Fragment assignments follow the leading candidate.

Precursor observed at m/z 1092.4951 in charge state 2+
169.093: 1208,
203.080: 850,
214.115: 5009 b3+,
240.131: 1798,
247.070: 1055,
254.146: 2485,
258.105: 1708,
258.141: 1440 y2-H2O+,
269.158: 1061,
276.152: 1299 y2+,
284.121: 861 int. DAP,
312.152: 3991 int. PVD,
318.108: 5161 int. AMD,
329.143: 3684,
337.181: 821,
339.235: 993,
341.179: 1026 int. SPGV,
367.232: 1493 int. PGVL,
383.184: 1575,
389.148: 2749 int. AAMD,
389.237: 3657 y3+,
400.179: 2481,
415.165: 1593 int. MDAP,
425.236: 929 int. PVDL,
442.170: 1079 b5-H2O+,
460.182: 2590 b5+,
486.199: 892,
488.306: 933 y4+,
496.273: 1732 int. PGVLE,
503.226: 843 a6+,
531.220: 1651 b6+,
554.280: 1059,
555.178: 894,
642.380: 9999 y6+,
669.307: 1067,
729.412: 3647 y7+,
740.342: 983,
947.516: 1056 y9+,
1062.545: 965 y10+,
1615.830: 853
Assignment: AAAMDAPVDLEDAFSPGVLEK and a calcium ion in place of two protons (+37.947 Da), position not fixed by the fragments (0.90)
Protein: Major capsid protein (gp32, A9J7B7); Observed mass: 2182.976 Da

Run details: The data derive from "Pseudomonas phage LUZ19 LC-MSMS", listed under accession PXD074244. The biological source of the sample is Pseudomonas phage LUZ19. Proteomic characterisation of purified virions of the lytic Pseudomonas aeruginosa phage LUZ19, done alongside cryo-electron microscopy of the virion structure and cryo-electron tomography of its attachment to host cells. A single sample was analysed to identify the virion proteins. Cleavage enzyme: trypsin. Data acquired on impact II.